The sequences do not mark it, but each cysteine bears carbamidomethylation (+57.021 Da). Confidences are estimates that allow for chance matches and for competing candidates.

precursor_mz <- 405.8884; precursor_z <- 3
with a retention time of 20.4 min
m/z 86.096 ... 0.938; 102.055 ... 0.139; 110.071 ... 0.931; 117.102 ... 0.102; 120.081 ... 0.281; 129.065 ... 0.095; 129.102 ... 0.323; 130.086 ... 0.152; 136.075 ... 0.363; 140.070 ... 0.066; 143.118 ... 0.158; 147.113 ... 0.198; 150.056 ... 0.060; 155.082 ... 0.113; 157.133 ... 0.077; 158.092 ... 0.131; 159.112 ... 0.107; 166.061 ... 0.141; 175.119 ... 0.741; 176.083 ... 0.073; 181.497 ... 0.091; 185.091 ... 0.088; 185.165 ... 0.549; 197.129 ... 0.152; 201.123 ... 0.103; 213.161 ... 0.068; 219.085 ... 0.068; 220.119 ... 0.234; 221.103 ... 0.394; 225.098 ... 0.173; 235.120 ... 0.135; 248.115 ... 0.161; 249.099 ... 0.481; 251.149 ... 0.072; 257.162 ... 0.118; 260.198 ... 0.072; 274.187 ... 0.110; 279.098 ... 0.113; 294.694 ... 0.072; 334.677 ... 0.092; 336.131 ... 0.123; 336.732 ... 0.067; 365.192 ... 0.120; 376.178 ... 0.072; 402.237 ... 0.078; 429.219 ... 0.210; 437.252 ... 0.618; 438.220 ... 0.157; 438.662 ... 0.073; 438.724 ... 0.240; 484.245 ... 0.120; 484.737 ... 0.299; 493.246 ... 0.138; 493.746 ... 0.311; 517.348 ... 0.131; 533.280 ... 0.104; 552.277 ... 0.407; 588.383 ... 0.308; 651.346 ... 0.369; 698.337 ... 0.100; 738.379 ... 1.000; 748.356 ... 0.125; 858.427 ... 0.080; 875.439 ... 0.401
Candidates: {"LVQHSVDYVR": "99%"}
Chemical formula: C54H86N16O16
Error: +2.1 ppm
Intensity explained: 54%
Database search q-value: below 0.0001
From protein: Uncharacterized protein (TGME49_319900, S8F9P9)
Precursor neutral mass: 1214.643 Da
Order not shown by the fragments: L1-V2
Annotation:
| m/z | ion |
|---|---|
| 738.379 | y6 |
| 86.096 | immonium L/I |
| 110.071 | immonium H |
| 175.119 | y1 |
| 437.252 | y3 |
| 185.165 | a2 |
| 552.277 | y4 |
| 875.439 | y7 |
| 651.346 | y5 |
| 136.075 | immonium Y |
| 429.219 | y7-18^2+ |
| 225.098 | internal-HS |
| 438.220 | y7^2+ |
| 493.246 | y8-18^2+ |
| 158.092 | y1-17 |
| 365.192 | internal-VQH |
| 257.162 | y2-17 |
| 279.098 | internal-DY |
| 274.187 | y2 |
| 213.161 | b2 |

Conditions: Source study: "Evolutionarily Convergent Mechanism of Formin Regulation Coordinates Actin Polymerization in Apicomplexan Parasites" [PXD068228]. Sample organism: Toxoplasma gondii ME49. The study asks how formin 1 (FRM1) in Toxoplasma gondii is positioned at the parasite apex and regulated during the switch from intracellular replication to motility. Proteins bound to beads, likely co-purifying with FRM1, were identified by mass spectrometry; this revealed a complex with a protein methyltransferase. Proteins were digested with trypsin. MS/MS acquired on Orbitrap Eclipse.